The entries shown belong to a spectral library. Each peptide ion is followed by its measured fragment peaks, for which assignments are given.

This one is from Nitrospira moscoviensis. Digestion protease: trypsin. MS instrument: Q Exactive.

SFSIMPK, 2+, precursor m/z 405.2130
60.0448	9	a1
69.0704	4	?
70.0655	25	imm P
70.0690	2	?
72.0811	32	?
84.0447	4	?
84.0809	12	imm K-NH3
86.0965	40	imm L/I
87.0555	7	?
101.0706	2	?
101.1073	4	imm K
104.0524	5	imm M
110.0713	2	?
111.1167	3	?
120.0802	28	imm F
129.0655	2	?
129.1017	14	y1-H2O
130.0856	6	y1-NH3
141.0651	2	?
143.1166	5	?
144.0801	2	?
147.1120	17	y1
162.0909	8	?
171.1121	1	?
171.1488	2	?
173.1275	6	int SI-CO
175.1183	3	?
185.1644	4	?
196.1433	8	?
197.1273	11	?
201.1222	10	int SI
207.1115	79	a2
211.1442	1	?
213.1593	3	?
214.1524	5	?
223.0625	2	?
224.1382	6	?
225.0412	2	?
225.1216	2	?
226.1534	19	y2-H2O
227.0387	2	?
229.1171	2	?
235.1058	6	b2
239.0940	2	?
242.1494	2	?
244.1640	100	y2
248.0329	2	?
296.1969	2	?
299.0609	2	?
304.1274	2	b3-H2O
323.2061	9	?
324.1906	3	?
357.2476	12	?
375.2047	9	y3
376.2028	2	?
396.7675	5	?
408.2965	2	?
436.2879	9	?
437.2828	2	?
470.3278	5	?
549.3709	3	?
569.3983	2	?
575.3177	8	y5
616.3738	2	?
Chance of being right: 0.95

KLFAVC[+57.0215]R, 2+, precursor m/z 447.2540
69.0705	3	?
70.0656	9	?
72.0814	4	imm V
72.3455	3	?
72.3515	4	?
72.5213	1	?
72.5255	3	?
72.5289	3	?
72.5322	2	?
73.0475	4	?
84.0451	2	?
84.0810	35	imm K-NH3
86.0966	100	imm L/I
91.0576	22	?
92.9103	2	?
93.0544	2	?
101.0711	3	?
101.1076	3	a1
102.0546	3	?
102.0909	2	?
110.0712	4	?
120.0804	8	imm F
123.0798	2	?
129.1018	28	?
147.1128	2	?
149.0224	7	?
149.0439	2	?
158.0918	3	y1-NH3
167.0543	12	?
168.0554	3	?
169.0518	3	?
175.1182	14	y1
186.7151	1	?
191.1177	2	?
197.1634	3	?
204.3624	2	?
209.0510	2	?
215.1379	28	?
219.1123	2	?
223.0622	12	?
224.0625	2	?
224.1756	2	b2-H2O
225.0421	6	?
227.0393	2	?
243.1330	12	?
276.1337	1	?
285.4692	2	?
299.1584	2	?
304.1597	3	?
318.1221	3	y2-NH3
343.0179	2	?
347.1689	2	?
359.0267	14	?
361.0242	30	?
432.2174	3	?
505.2499	5	y4
556.1058	2	?
579.2855	7	?
650.3226	23	?
652.3185	19	y5
761.3480	2	?
765.3972	4	y6
779.3682	10	?
836.2199	2	?
Chance of being right: 0.98